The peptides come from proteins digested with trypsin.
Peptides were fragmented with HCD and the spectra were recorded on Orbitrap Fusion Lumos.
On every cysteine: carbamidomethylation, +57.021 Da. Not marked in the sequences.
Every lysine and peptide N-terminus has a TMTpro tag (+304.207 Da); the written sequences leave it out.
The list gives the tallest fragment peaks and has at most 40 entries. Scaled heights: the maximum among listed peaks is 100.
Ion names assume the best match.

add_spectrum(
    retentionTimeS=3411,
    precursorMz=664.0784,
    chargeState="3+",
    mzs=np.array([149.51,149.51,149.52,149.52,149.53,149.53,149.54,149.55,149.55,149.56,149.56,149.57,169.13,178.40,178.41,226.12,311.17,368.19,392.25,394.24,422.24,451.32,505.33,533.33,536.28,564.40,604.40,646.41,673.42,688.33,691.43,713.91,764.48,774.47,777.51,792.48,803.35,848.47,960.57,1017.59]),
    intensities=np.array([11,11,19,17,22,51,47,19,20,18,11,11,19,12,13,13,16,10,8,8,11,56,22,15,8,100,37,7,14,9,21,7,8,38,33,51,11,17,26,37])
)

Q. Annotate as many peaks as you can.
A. y1 +K = 451.32 | y2 +L = 564.40 | y4 +NV = 777.51 | b1 +S = 392.25 | b2 +L = 505.33 | b3 +V = 604.40 | b4 +S = 691.43 | b5 +T = 792.48 | b7 +PA = 960.57 | b8 +G = 1017.59 | b4-H2O = 673.42 | b5-H2O = 774.47 | a5 = 764.48 | internal PAG = 226.12 | internal PVN = 311.17 | internal GPVN = 368.19 | internal PAGPV = 422.24 | internal PAGPVN = 536.28

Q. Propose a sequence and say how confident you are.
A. SLVSTPAGPVNVLK
Chance of being right: 99%

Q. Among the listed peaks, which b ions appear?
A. b1, b2, b3, b4, b5, b7 and b8.